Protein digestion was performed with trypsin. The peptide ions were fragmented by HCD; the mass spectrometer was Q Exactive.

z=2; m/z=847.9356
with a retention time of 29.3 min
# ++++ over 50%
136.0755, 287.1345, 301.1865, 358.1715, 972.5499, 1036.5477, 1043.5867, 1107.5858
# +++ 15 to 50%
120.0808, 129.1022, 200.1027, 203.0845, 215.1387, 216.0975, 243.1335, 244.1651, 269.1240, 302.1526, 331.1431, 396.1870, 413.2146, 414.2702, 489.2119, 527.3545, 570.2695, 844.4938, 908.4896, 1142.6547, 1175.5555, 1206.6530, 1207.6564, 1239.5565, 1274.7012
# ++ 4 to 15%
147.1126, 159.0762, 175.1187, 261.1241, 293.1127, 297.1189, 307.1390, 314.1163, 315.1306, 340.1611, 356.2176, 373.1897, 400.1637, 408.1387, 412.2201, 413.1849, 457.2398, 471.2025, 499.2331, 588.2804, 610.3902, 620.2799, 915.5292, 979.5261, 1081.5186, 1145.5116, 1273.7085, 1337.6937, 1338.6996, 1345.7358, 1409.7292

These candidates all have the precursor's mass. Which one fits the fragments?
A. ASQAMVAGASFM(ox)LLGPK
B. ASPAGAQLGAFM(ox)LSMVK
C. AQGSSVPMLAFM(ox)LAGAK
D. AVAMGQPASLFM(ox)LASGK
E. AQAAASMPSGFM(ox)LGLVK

Pick A, ASQAMVAGASFM(ox)LLGPK. Tally of matched b and y ions: 16 for A, 2 for B, 2 for C, 2 for D and 3 for E.

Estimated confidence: firm
Identified fragments: 147.11 y1, 244.17 y2, 301.19 y3, 414.27 y4, 527.35 y5, 908.49 y8, 979.53 y9, 1036.55 y10, 1107.59 y11, 1206.65 y12, 1337.69 y13, 159.08 b2, 287.13 b3, 358.17 b4, 489.21 b5, 588.28 b6, 129.10 y1-H2O, 610.39 y6-CH4SO, 844.49 y8-CH4SO, 915.53 y9-CH4SO, 972.55 y10-CH4SO, 1043.59 y11-CH4SO, 1142.65 y12-CH4SO, 269.12 b3-H2O, 340.16 b4-H2O, 471.20 b5-H2O, 570.27 b6-H2O, 200.10 internal QA, 203.08 internal AM, 216.10 internal SQ, 261.12 internal M(ox)L, 302.15 internal AMV, 331.14 internal QAM, 373.19 internal AMVA, 120.08 imm(F), 1207.66 y12 iso1, 1338.70 y13 iso1